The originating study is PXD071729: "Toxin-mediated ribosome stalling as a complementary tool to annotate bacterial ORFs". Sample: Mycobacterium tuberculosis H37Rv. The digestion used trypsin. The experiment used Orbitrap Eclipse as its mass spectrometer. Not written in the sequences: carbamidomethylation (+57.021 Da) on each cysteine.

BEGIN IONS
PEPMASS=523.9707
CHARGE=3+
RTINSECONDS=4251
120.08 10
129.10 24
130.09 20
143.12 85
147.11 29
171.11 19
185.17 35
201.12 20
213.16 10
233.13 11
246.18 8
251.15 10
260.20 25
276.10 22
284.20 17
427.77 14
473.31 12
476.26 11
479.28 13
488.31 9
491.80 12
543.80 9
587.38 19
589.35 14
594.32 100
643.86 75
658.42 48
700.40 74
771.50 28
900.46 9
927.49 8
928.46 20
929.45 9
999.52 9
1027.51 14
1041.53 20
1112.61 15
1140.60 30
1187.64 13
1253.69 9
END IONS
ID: GILVTEGVRGDGGVLK
Confidence: confident, 99%
Modifications: none; Molecular formula: C68H120N20O22; Share of listed intensity explained: 62%; Cleavages seen: 8 of 15; From protein: Probable succinate dehydrogenase [iron-sulfur subunit] (Succinic dehydrogenase) (Rv0248c, O53670); Taxon: Mycobacterium tuberculosis; Measured neutral mass: 1568.890 Da; Order not shown by the fragments: G1-I2, G7-D11, G12-V14
Interpreted peaks: y1-H2O at 129.10, y1-NH3 at 130.09, a2 at 143.12, y1 at 147.11, b2 at 171.11, LV-CO internal at 185.17, VT internal at 201.12, LV internal at 213.16, y2 at 260.20, b3 at 284.20, y5 at 473.31, y10^2 at 479.28, y11^2 at 543.80, y12^2 at 594.32, y13^2 at 643.86, y14^2 at 700.40, y12 at 1187.64
Likely co-fragmented peptide: GAM[+15.9949]IAVELVK [z=2] - y2 at 246.18, b3 at 276.10, y4 at 488.31, y5 at 587.38, y6 at 658.42, y7 at 771.50